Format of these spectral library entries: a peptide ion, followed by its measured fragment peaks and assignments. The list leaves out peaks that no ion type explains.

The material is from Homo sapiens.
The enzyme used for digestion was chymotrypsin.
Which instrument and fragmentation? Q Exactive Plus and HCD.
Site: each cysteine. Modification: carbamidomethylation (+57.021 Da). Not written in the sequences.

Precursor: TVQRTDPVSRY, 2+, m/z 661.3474
101.072 46 immonium Q
136.076 58 immonium Y
173.128 141 a2
182.082 53 y1
201.124 48 b2
321.157 38 y2-NH3
408.190 27 y3-NH3
440.263 31 internal-PVSR
484.250 27 b9-NH3++
485.281 59 b4
492.760 26 b9++
552.775 37 y9-NH3++
569.308 44 b5-NH3
570.812 131 b10++
604.305 63 y5-NH3
621.336 999 y5
652.339 107 precursor-H2O++
652.841 133 precursor-NH3++
701.357 988 b6
736.364 34 y6
837.403 55 y7
897.483 52 b8
1104.538 46 y9-NH3
Estimated confidence: 0.99

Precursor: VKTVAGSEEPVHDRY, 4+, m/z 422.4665
102.055 256 immonium E
110.072 181 immonium H
136.076 141 immonium Y
182.081 66 y1
228.134 35 internal-VAG
228.171 69 b2
256.093 167 internal-GSE-H2O
274.104 70 internal-GSE
295.637 300 y4++
301.223 153 a3
311.207 53 b3-H2O
329.181 53 internal-TVAG
329.219 87 b3
338.181 204 y2
345.174 41 y5++
377.842 46 y9+++
385.188 38 y6-NH3++
393.698 667 y6++
400.254 94 internal-KTVA
410.275 46 b4-H2O
428.286 72 b4
449.214 554 y7-H2O++
453.208 231 y3
458.216 78 y7++
513.735 253 y8-H2O++
522.741 81 y8++
557.253 87 y9-H2O++
566.257 166 y9++
573.247 40 y4-NH3
585.762 219 y10-H2O++
590.268 599 y4
594.768 267 y10++
621.285 89 y11-H2O++
630.282 99 y11++
689.337 181 y5
769.357 47 y6-NH3
786.388 999 y6
897.412 37 y7-H2O
915.431 97 y7
Estimated confidence: 0.99

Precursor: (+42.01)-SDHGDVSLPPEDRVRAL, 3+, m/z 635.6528
102.055 154 a1
110.072 640 immonium H
132.102 144 y1
185.128 87 y2-H2O
187.108 61 internal-VS
201.123 62 internal-SL
203.139 132 y2
211.144 84 internal-LP
307.708 205 y5++
354.141 158 a3
365.223 234 y6++
382.136 227 b3
439.156 77 b4
518.282 196 y9-NH3++
526.794 398 y9++
554.184 133 b5
554.294 580 y15+++
592.637 156 y16+++
626.858 290 y11++
629.650 492 precursor-H2O+++
676.390 475 y12++
722.270 63 b7-H2O
733.898 187 y13++
734.406 232 y13++ M+1
762.412 999 y14++
830.932 89 y15++
835.356 110 b8-H2O
Estimated confidence: 0.99

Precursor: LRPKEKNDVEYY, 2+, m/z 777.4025
136.076 296 immonium Y
182.081 194 y1
229.119 47 internal-VE
253.165 447 b2-NH3
265.117 70 internal-EY-CO
270.192 335 b2
293.112 78 internal-EY
329.147 40 internal-NDV
345.144 296 y2
482.271 37 b8-H2O++
491.276 138 b8++
495.342 40 b4
531.807 36 b9-H2O++
532.302 60 b9-NH3++
540.811 324 b9++
596.322 78 b10-H2O++
596.824 123 b10-NH3++
605.333 893 b10++
624.381 72 b5
677.861 107 b11-H2O++
686.864 999 b11++
752.482 78 b6
866.517 60 b7
981.548 207 b8
1080.612 174 b9
1209.660 250 b10
1284.607 99 y10
Estimated confidence: 0.99

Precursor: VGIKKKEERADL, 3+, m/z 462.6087
129.102 373 a2
129.112 10 immonium R
132.102 26 y1
143.118 48 internal-GI-CO
157.097 64 b2
171.112 12 internal-GI
242.186 22 a3
257.197 64 internal-KK
327.735 32 b6++
372.885 12 y9+++
385.292 13 internal-KKK
410.578 33 y10+++
427.300 18 internal-GIKK
429.585 270 y11+++
430.727 16 y7++
456.603 30 precursor-H2O+++
474.267 28 y4
494.774 74 y8++
549.816 31 y9-H2O++
558.821 292 y9++
603.308 73 y5
615.364 152 y10++
619.352 10 b11-NH3++
627.859 31 b11++
634.869 48 y11-H2O++
635.365 54 y11-NH3++
643.875 999 y11++
732.350 120 y6
860.446 133 y7
988.540 105 y8
1116.627 10 y9
Estimated confidence: 0.99